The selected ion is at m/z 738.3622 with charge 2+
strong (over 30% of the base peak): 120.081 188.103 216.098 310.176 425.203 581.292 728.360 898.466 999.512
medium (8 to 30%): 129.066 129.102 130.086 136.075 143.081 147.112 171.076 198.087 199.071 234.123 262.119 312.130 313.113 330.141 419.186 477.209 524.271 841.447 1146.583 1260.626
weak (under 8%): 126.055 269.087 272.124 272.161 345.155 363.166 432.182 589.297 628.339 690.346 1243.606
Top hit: NTNFTGLFGVDYK
Confidence in the match: confident
Mods: none
Elemental formula: C68H98N16O21
Calculated mass: 1474.7092 Da
Precursor error: +0.4 ppm
Matched intensity: 88%
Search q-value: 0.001
Precursor neutral mass: 1474.710 Da
Residues the ladder does not order: N1-T2
Fragment ions:
147.112,y1
310.176,y2
425.203,y3
524.271,y4
581.292,y5
728.360,y6
841.447,y7
898.466,y8
999.512,y9
1146.583,y10
1260.626,y11
216.098,b2
330.141,b3
477.209,b4
129.102,y1-H2O
130.086,y1-NH3
1243.606,y11-NH3
198.087,b2-H2O
199.071,b2-NH3
312.130,b3-H2O
313.113,b3-NH3
188.103,a2
234.123,int NF-CO
262.119,int NF
272.124,int GVD
272.161,int TGL
345.155,int TNF-H2O
363.166,int TNF
120.081,imm(F)
136.075,imm(Y)

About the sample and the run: Proteins were cut into peptides with trypsin. Note that the data were acquired on Q Exactive HF with HCD fragmentation.